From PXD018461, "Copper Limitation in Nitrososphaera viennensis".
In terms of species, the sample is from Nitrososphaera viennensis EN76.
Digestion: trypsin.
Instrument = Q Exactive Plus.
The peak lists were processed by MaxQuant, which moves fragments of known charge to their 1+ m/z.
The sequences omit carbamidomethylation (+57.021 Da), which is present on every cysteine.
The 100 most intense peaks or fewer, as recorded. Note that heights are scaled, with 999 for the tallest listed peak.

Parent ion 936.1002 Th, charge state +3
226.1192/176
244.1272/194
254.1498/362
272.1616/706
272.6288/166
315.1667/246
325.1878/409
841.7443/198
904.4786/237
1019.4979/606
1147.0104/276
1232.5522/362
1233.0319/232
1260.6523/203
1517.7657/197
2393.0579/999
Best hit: VATAATDDDTEEAQQQIDETEELRK (0.90)
Mods: none | Molecular formula: C113H184N32O51 | Error: -0.0 ppm | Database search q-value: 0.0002
Explained peaks: 254.1498 b_3-H2O, 272.1616 b_3, 315.1667 internal-ATAA, 325.1878 b_4-H2O, 904.4786 y_7, 1019.4979 y_8, 1232.5522 y_21++, 1260.6523 y_10, 2393.0579 y_20